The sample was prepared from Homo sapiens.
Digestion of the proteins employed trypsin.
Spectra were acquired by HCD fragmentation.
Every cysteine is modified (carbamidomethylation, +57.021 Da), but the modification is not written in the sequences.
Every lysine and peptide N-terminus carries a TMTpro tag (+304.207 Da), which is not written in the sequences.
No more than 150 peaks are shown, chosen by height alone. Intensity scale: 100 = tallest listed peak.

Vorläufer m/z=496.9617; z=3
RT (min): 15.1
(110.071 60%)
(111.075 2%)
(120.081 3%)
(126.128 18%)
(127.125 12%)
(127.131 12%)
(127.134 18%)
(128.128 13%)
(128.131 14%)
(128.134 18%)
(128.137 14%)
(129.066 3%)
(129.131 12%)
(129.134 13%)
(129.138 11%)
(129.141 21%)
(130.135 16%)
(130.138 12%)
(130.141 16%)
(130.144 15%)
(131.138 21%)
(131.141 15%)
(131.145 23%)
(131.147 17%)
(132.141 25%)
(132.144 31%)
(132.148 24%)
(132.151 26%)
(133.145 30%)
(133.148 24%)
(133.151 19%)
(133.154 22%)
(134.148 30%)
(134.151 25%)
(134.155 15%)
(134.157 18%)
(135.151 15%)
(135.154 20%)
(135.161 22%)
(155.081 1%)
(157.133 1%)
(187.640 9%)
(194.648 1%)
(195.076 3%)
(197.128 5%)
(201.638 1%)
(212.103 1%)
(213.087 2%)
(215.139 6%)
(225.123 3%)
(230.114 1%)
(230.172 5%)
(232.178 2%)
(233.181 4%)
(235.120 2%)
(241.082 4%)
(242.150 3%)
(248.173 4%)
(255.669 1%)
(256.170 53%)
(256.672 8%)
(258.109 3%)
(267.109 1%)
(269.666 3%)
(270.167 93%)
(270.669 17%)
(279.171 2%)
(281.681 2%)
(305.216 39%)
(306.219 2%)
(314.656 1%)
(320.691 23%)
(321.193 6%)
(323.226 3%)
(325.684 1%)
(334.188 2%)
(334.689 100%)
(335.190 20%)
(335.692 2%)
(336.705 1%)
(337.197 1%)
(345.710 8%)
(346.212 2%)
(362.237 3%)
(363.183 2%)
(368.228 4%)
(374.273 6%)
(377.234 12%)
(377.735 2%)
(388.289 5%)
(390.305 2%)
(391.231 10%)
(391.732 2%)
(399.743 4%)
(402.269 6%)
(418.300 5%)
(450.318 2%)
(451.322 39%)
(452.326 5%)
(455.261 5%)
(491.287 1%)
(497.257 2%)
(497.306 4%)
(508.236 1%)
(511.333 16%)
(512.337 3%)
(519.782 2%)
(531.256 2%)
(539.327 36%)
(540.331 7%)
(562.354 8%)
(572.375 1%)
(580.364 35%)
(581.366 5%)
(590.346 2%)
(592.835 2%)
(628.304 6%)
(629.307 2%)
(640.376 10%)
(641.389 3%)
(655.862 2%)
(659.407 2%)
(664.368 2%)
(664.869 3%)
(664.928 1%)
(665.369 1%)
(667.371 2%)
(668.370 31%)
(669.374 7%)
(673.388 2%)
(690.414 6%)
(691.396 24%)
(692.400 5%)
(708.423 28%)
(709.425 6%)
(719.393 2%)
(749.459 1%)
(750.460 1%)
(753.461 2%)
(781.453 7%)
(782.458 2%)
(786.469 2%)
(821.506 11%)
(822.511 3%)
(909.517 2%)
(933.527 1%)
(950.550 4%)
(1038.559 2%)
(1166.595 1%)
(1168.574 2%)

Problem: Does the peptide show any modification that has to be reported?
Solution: No, none to report.

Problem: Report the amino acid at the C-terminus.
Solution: The residue is lysine (K).

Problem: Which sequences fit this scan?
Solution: PHEIQEK
Est. probability: 0.99

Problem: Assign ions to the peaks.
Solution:
  334.689 b3^2
  270.167 b2^2
  110.071 imm. H
  451.322 y1
  305.216 whole tag
  539.327 b2
  580.364 y2
  668.370 b3
  132.144 tag reporter
  134.148 tag reporter
  133.145 tag reporter
  708.423 y3
  132.151 tag reporter
  132.141 tag reporter
  134.151 tag reporter
  132.148 tag reporter
  691.396 y3-NH3
  133.148 tag reporter
  131.145 tag reporter
  133.154 tag reporter
  135.161 tag reporter
  129.141 tag reporter
  131.138 tag reporter
  135.154 tag reporter
  335.190 b3^2 M+1
  133.151 tag reporter
  128.134 tag reporter
  126.128 tag reporter
  134.157 tag reporter
  127.134 tag reporter
  270.669 b2^2 M+1
  131.147 tag reporter
  130.141 tag reporter
  511.333 a2
  130.135 tag reporter
  131.141 tag reporter
  130.144 tag reporter
  135.151 tag reporter
  134.155 tag reporter
  128.131 tag reporter
  128.137 tag reporter
  129.134 tag reporter
  128.128 tag reporter
  127.125 tag reporter
  130.138 tag reporter
  129.131 tag reporter
  127.131 tag reporter
  821.506 y4
  129.138 tag reporter
  640.376 a3
  391.231 b4^2
  345.710 y3-H2O^2
  562.354 y2-H2O
  540.331 b2 M+1
  781.453 b4
  669.374 b3 M+1
  690.414 y3-H2O
  402.269 b1
  374.273 a1
  709.425 y3 M+1
  581.366 y2 M+1
  455.261 b5^2
  692.400 y3-NH3 M+1
  452.326 y1 M+1
  950.550 y5
  822.511 y4 M+1
  258.109 internal QE
  242.150 internal IQ
  512.337 a2 M+1
  909.517 b5
  753.461 a4
  782.458 b4 M+1
  391.732 b4^2 M+1
  306.219 whole tag M+1
  111.075 imm. H M+1
  335.692 b3^2 M+2
  281.681 y2-H2O^2
  346.212 y3-H2O^2 M+1
  519.782 b6^2
  1038.559 b6
  933.527 y5-NH3
  267.109 internal HE
  325.684 b3-H2O^2
  230.114 internal QE-CO
  491.287 precursor-NH3^3